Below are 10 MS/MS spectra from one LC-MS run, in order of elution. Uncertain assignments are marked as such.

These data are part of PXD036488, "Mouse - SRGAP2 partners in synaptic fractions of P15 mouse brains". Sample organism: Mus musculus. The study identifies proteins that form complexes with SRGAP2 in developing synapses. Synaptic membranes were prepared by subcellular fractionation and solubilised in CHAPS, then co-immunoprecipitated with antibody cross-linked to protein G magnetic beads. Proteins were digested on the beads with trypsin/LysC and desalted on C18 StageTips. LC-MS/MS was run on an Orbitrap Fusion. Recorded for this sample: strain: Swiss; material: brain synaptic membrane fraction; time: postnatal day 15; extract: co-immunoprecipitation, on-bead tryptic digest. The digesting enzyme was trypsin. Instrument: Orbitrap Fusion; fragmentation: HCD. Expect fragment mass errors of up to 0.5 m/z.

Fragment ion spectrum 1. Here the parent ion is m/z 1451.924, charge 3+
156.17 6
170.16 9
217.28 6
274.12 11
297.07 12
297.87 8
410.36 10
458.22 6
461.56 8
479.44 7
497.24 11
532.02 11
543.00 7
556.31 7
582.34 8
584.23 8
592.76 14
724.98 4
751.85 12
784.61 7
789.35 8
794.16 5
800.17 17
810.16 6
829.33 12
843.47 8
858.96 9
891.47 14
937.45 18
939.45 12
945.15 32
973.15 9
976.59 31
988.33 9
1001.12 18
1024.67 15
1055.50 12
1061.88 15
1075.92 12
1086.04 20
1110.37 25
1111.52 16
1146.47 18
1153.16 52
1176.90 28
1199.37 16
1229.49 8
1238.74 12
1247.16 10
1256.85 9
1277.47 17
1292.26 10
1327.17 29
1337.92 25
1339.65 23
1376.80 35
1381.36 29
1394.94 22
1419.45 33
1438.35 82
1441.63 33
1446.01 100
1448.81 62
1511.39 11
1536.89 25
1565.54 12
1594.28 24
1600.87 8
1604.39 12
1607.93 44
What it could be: no peptide assigned

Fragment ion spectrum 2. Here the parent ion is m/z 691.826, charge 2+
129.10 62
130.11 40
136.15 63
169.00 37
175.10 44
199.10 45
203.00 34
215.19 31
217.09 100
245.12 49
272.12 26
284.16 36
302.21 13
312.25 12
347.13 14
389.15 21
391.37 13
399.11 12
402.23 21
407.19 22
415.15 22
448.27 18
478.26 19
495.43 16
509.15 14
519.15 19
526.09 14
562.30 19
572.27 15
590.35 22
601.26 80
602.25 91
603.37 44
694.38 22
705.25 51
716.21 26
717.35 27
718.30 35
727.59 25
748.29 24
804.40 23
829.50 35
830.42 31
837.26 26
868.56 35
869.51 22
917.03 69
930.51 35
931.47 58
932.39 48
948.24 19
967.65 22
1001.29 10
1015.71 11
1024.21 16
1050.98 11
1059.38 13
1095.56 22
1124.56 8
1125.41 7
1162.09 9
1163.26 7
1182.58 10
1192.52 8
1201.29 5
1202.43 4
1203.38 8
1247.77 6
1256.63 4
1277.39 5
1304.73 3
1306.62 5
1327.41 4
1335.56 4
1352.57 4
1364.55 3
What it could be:
1. SDSYTLDPDTLR	98%
Fragment matches:
136.15: Imm-Y
175.10: y1 or a2
203.00: b2
272.12: b3-H2O
389.15: y3
415.15: y7^2+
526.09: a5
601.26: y5
716.21: y6
829.50: y7
930.51: y8
1095.56: b10
1277.39: y11-H2O

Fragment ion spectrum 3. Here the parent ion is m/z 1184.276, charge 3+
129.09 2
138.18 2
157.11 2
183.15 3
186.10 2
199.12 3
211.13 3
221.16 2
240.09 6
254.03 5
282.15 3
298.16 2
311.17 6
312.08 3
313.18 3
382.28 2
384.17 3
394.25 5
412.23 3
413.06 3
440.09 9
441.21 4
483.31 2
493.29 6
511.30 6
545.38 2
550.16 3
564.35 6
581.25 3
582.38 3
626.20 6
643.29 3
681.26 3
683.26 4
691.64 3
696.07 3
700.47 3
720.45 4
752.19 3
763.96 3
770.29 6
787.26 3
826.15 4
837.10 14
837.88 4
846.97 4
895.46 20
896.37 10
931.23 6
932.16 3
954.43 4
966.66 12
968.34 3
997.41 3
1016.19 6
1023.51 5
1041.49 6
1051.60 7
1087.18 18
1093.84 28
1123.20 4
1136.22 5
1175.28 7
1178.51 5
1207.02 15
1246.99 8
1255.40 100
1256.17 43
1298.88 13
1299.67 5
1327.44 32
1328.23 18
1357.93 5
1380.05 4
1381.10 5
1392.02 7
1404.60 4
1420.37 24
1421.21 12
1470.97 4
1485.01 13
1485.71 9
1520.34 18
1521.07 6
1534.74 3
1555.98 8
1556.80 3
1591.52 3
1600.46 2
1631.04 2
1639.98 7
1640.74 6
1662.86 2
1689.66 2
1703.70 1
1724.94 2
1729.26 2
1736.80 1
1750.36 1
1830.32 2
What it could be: none found

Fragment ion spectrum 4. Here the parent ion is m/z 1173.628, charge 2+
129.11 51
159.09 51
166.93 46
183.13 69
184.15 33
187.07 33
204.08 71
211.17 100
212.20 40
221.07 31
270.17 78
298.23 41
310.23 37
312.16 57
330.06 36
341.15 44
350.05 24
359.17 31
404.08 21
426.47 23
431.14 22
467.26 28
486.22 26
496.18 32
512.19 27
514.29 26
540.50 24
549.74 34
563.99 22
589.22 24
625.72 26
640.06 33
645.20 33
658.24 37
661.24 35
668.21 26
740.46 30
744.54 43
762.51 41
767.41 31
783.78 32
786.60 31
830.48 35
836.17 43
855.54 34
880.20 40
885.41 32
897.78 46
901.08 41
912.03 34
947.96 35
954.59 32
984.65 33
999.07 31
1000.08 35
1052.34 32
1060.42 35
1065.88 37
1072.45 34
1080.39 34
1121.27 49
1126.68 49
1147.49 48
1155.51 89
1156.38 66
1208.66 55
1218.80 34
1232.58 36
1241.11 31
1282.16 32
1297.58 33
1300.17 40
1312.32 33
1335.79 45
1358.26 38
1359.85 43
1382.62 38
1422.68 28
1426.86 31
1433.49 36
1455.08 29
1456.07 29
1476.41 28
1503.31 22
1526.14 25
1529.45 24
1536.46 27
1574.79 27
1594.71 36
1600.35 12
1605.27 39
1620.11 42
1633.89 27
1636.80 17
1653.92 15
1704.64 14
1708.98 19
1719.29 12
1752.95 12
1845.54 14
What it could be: unknown

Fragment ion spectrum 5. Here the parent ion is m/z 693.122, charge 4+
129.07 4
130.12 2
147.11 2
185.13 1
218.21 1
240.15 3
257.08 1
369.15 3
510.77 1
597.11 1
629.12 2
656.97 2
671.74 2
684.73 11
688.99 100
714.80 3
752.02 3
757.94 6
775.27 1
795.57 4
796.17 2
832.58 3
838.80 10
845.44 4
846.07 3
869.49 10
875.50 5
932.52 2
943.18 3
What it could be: no peptide assigned

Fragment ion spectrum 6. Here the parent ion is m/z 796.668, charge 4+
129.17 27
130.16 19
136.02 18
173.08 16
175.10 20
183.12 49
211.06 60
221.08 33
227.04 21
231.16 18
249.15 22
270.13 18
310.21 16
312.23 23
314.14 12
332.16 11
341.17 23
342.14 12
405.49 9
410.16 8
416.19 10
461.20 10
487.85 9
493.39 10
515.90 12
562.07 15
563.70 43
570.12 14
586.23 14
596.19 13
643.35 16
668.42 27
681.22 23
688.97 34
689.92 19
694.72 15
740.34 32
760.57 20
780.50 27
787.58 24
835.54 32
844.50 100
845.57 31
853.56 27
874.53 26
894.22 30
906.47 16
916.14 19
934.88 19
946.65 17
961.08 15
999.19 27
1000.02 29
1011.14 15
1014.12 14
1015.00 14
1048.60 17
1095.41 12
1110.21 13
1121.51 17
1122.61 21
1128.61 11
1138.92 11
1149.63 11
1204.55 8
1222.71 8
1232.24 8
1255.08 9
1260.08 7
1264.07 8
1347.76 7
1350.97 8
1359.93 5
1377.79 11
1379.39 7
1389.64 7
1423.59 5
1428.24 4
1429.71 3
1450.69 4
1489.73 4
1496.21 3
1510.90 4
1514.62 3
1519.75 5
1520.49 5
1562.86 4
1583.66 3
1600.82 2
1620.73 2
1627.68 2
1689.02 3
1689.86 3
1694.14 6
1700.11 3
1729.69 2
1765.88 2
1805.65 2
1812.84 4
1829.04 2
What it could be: unassigned

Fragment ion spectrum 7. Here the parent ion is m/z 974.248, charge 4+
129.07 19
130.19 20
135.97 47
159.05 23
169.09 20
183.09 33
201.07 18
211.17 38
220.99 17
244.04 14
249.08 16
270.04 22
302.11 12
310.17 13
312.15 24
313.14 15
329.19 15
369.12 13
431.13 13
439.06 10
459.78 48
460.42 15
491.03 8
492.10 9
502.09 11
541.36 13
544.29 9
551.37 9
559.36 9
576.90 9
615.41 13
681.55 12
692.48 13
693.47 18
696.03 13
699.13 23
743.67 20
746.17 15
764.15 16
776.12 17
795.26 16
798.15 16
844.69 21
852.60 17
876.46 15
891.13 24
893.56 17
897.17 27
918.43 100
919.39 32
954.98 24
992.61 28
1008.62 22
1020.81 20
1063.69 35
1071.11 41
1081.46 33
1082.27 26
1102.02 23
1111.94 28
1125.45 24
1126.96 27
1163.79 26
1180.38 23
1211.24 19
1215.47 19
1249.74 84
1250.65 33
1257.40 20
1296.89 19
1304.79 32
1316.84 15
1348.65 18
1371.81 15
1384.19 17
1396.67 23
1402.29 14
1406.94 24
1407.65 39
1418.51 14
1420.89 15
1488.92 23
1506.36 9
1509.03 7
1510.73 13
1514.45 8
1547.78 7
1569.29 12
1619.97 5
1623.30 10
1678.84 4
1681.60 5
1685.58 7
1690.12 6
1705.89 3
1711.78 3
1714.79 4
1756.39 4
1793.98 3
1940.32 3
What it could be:
1. GEGLYADPYGLLHEGRLSLAAAAGDPFAYPGAGGLYKR	90%
Fragment matches:
135.97: Imm-Y
159.05: a2
169.09: b2-H2O
244.04: b3
459.78: y9^2+
502.09: b5-H2O
541.36: y10^2+
576.90: y11^2+
681.55: b19^3+
693.47: y6
764.15: y7
795.26: b24^3+
918.43: y9
919.39: y9 M+1
1063.69: y31^3+
1081.46: y10
1082.27: y10 M+1
1102.02: y32^3+
1163.79: b23^2+
1249.74: b25^2+ or b12
1371.81: b27^2+
1396.67: y13
1407.65: b28^2+
1488.92: b29^2+
1678.84: y33-H2O^2+
1705.89: b35-H2O^2+
1711.78: b16-NH3
1714.79: b35^2+

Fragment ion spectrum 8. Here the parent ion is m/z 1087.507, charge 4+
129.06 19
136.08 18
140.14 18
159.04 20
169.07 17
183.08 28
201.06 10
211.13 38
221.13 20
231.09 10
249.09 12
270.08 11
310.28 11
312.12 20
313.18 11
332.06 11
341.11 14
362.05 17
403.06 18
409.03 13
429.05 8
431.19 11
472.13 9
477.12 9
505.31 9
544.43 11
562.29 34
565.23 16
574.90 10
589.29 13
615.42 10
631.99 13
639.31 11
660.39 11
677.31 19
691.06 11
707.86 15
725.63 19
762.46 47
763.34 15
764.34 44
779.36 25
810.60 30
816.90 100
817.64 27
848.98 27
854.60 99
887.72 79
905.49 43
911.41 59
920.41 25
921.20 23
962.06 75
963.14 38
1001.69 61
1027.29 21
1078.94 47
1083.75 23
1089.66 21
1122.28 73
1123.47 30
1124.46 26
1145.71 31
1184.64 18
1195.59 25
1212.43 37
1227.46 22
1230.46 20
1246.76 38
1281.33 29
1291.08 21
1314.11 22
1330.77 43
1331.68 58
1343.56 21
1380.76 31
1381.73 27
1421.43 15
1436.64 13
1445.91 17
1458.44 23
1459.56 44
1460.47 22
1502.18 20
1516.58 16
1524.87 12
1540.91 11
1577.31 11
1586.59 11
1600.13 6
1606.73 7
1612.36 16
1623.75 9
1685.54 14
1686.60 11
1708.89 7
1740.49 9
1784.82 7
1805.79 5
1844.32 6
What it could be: no confident match

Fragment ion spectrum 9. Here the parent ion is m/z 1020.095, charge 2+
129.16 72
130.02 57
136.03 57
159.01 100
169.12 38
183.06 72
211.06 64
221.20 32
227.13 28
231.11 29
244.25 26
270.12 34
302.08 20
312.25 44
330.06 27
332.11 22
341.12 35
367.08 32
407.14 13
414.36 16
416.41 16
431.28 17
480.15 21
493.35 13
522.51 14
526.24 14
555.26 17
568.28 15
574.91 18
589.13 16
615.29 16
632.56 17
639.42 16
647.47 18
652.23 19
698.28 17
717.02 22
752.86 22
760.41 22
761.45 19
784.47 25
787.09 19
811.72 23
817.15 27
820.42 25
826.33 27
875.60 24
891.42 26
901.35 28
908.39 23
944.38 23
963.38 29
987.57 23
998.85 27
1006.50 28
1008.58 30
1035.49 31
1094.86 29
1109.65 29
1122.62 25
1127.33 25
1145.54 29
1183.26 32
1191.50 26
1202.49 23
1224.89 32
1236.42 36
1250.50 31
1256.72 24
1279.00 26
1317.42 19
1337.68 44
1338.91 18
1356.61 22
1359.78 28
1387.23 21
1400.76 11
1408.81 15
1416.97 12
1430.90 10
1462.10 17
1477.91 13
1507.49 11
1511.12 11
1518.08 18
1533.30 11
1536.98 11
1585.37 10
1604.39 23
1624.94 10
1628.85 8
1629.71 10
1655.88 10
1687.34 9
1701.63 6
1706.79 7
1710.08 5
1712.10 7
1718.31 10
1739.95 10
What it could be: unidentified

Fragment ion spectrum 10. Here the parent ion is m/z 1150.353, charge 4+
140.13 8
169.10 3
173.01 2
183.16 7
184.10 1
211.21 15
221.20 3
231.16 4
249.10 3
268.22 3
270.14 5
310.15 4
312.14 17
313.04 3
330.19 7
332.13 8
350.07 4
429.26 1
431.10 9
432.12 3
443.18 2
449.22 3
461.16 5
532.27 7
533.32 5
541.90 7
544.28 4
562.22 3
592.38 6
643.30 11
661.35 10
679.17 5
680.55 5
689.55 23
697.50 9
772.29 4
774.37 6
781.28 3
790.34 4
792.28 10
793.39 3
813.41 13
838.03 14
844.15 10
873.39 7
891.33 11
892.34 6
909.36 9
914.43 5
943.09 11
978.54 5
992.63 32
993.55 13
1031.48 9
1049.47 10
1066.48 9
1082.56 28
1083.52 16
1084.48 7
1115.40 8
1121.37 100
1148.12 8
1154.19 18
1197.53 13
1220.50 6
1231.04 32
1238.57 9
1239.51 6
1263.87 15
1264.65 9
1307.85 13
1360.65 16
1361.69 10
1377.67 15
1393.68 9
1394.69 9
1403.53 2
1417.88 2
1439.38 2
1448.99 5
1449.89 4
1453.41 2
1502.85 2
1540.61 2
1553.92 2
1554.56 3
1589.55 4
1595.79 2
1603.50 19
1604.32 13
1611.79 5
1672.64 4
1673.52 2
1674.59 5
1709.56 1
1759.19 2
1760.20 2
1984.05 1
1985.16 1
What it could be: no peptide assigned